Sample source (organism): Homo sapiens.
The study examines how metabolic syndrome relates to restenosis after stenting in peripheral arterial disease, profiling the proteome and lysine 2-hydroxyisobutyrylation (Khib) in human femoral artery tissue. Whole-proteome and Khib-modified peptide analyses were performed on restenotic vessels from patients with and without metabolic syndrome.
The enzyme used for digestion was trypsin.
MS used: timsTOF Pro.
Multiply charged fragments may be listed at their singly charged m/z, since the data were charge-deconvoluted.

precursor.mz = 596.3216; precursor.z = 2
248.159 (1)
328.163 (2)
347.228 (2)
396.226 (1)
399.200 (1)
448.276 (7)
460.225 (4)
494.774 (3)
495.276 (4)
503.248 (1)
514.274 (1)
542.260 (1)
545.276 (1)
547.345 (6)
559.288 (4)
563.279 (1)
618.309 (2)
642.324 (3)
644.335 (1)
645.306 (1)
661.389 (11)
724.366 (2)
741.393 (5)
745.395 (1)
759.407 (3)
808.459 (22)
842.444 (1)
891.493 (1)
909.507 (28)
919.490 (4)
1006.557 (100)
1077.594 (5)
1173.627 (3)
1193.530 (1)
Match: GGAPTFNVTVTK
Confidence in the match: 0.99
Mods: none
Elemental formula: C53H86N14O17
Theoretical neutral mass: 1190.6295 Da
Mass error: -0.7 ppm
Intensity explained: 83%
Bonds covered: 9 of 11
Protein match: Profilin-1 (PFN1, P07737)
Residues: 94-105
Taxon: Homo sapiens
Precursor neutral mass: 1190.629 Da
Cleavage: one end was not made by the enzyme
Marked peaks: y2+ 248.16 | y3+ 347.23 | y4+ 448.28 | y9-H2O++ 494.77 | y9-NH3++ 495.28 | y5+ 547.35 | PTFNV internal 559.29 | b7+ 645.31 | y6+ 661.39 | y7+ 808.46 | y8-H2O+ 891.49 | y8+ 909.51 | y9+ 1006.56 | y10+ 1077.59